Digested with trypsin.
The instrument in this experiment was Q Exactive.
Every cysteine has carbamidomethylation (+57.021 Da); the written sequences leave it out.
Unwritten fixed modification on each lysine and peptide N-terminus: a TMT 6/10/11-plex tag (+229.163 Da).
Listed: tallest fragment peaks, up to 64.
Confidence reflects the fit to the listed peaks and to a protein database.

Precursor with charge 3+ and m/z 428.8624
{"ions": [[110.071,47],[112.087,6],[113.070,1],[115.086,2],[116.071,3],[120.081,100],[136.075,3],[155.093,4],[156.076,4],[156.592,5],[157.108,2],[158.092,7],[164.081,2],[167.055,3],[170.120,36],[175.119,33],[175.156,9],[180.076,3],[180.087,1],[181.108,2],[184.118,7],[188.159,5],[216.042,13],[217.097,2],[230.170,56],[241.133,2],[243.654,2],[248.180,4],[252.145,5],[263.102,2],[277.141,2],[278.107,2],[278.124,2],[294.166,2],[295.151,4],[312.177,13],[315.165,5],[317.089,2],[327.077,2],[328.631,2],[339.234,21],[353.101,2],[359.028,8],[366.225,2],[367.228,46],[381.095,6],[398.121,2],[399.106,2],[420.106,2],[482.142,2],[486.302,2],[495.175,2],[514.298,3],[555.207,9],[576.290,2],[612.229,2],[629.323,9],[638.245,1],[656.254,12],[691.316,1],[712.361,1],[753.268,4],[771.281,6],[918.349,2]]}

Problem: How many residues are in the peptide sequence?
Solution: 7 residues in total.

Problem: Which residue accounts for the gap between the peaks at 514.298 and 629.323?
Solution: Measured gap 115.025 versus residue mass 115.027: a match to aspartate (D).

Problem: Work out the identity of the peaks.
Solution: 110.07 = imm. H; 112.09 = imm. R-NH3; 120.08 = imm. F; 136.08 = imm. Y; 156.59 = y2²⁺; 157.11 = y1-H2O; 158.09 = y1-NH3; 175.12 = y1; 184.12 = b1²⁺; 216.04 = imm. Y(ph); 230.17 = cleaved tag; 263.10 = int. FD; 278.11 = y3²⁺; 294.17 = y2-H2O; 295.15 = y2-NH3; 312.18 = y2; 315.17 = b3²⁺; 328.63 = y4²⁺; 339.23 = a1; 353.10 = int. Y(+79.97)H-CO; 367.23 = b1; 381.10 = int. Y(+79.97)H; 482.14 = int. TY(+79.97)H; 486.30 = a2; 514.30 = b2; 555.21 = y3; 629.32 = b3; 638.25 = y4-H2O; 656.25 = y4; 712.36 = b4-H2O; 753.27 = y5-H2O; 771.28 = y5; 918.35 = y6

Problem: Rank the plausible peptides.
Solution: HFDTY(+79.97)HR (0.99)